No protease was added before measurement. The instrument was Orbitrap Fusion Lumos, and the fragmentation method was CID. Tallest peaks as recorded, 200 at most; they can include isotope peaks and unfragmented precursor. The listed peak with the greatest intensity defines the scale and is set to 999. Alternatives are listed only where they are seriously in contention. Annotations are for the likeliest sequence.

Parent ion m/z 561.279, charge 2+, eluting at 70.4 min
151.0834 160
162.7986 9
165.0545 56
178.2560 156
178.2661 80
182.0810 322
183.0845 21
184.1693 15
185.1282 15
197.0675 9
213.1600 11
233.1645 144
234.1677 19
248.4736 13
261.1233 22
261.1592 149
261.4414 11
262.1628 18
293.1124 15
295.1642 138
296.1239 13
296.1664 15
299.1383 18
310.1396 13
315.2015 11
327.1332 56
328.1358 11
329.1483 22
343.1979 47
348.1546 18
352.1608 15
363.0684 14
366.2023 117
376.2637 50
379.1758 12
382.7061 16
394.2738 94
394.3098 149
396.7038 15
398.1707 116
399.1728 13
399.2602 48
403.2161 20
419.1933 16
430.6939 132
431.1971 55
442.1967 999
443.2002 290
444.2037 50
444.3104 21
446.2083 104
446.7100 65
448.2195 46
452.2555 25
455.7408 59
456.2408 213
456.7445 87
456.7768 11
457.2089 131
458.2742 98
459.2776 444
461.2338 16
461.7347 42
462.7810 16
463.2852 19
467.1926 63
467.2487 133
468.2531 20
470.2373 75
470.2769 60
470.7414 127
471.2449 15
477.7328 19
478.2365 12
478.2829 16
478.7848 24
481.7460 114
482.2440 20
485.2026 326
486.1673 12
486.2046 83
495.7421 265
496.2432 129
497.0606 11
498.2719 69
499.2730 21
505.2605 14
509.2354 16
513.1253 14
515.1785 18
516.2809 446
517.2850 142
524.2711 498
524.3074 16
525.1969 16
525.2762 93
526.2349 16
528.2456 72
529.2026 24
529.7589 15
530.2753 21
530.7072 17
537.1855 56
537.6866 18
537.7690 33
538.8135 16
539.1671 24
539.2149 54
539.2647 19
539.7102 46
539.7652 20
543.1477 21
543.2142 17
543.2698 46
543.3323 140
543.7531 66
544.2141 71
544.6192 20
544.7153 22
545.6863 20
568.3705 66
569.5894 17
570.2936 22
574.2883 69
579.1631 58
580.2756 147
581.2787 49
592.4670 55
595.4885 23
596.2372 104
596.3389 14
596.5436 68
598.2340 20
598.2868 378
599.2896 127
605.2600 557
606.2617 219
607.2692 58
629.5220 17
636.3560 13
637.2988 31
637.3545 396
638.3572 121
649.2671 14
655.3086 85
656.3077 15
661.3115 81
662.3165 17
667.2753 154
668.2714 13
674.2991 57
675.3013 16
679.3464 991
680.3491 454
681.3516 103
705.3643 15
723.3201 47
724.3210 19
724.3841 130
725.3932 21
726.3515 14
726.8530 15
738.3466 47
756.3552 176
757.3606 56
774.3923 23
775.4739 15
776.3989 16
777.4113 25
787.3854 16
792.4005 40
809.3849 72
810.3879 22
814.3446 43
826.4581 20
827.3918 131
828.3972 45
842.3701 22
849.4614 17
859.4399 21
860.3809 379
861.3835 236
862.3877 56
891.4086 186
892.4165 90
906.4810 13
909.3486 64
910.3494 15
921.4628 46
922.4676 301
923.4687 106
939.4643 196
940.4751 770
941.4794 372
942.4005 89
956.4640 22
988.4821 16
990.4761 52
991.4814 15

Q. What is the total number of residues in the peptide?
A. A total of 10 residues.

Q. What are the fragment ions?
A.
mz,ion
182.08,y1+
183.08,y1+ 13C
295.16,y2+
296.17,y2+ 13C
299.14,a2+
327.13,b2+
328.14,b2+ 13C
343.20,internal-LGTA
366.20,y3+
398.17,b3+
399.17,b3+ 13C
457.21,a4+
467.19,b4-H2O+
467.25,y4+
468.25,y4+ 13C
485.20,b4+
486.20,b4+ 13C
524.27,y5+
525.28,y5+ 13C
570.29,a5+
580.28,b5-H2O+
581.28,b5-H2O+ 13C
598.29,b5+
599.29,b5+ 13C
637.30,b6-H2O+
637.35,y6+
638.36,y6+ 13C
655.31,b6+
656.31,b6+ 13C
724.38,y7+
725.39,y7+ 13C
738.35,b7-H2O+
756.36,b7+
757.36,b7+ 13C
777.41,y8-H2O+
809.38,b8-H2O+
810.39,b8-H2O+ 13C
827.39,b8+
828.40,b8+ 13C
922.47,b9-H2O+
923.47,b9-H2O+ 13C
940.48,b9+
941.48,b9+ 13C

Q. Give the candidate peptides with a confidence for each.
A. YYASLGTALY
Match probability: 99%
Probably mixed in: FIPSAYPYY (2+), giving b2+ 261.16, y3+ 442.20, b5+ 516.28, y4+ 605.26, b6+ 679.35, b7+ 776.40, y7+ 860.38, b8+ 939.46